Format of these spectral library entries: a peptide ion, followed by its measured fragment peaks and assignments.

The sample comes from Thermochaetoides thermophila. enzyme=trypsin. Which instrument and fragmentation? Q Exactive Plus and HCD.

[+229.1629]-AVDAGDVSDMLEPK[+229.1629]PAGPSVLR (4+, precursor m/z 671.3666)
104.053	73	immonium M
110.071	53	?
173.468	90	?
175.118	77	y1
230.169	138	cleaved tag
248.180	87	?
376.274	112	?
379.696	40	?
386.259	106	?
400.275	44	b2
429.231	72	?
455.317	60	PK[+229.1629] internal
463.742	42	?
472.748	40	?
515.301	164	b3
523.343	178	?
577.364	40	y9^2+
584.360	51	EPK[+229.1629] internal
586.339	89	b4
622.413	105	?
625.393	47	?
625.891	999	y10^2+
628.377	59	y6
643.360	93	b5
681.407	112	y7-18
690.412	230	y11^2+
710.032	50	?
746.955	228	y12^2+
758.387	981	b6
780.924	61	?
796.466	284	y8
812.475	126	y13^2+
849.451	47	?
857.456	92	b7
869.988	129	y14^2+
913.504	256	y15^2+
1059.513	313	b9
1190.553	68	b10
1214.615	50	?
1250.778	47	y10
Estimated confidence: 99%

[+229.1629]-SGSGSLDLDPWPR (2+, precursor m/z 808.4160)
110.071	41	?
120.080	28	?
136.075	35	?
149.533	22	?
149.539	35	?
149.546	67	?
149.552	98	?
149.560	127	?
149.566	61	?
149.572	39	?
149.579	26	?
159.091	44	immonium W
173.465	63	?
175.118	50	y1
230.170	188	cleaved tag
248.180	169	?
255.144	104	y2-17
272.171	54	y2
317.200	39	b1
339.666	28	?
345.197	43	?
376.274	76	?
461.253	23	b3
555.302	999	y4
605.308	26	b5
673.369	27	?
691.395	25	?
744.408	34	?
783.416	29	y6
793.420	30	?
833.419	170	b7
857.494	28	?
929.409	23	?
946.505	28	b8
949.513	56	?
971.537	37	?
1061.528	617	b9
1106.566	42	?
1460.708	21	?
1461.704	72	?
Estimated confidence: 99%

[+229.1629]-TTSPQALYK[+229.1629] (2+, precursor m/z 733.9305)
173.149	74	?
173.465	118	?
230.170	775	cleaved tag
248.180	257	?
303.222	112	a1
331.217	301	b1
376.274	441	y1
388.238	58	?
404.269	53	a2
432.264	289	b2
475.268	52	?
491.301	162	a3
501.288	78	b3-18
504.276	132	?
519.296	595	b3
539.338	458	y2
652.422	283	y3
702.916	56	?
711.920	245	?
716.416	105	a5
718.929	68	?
723.459	261	y4
724.929	333	precursor-18^2+
744.407	269	b5
787.450	88	a6
815.444	373	b6
851.521	92	y5
900.542	58	?
928.529	364	b7
948.570	999	y6
1035.600	314	y7
1091.591	263	b8
1109.607	93	?
1136.648	341	y8
1237.696	239	?
1294.721	91	?
1308.735	216	?
1309.734	675	?
1311.742	738	?
1312.743	881	?
Estimated confidence: 99%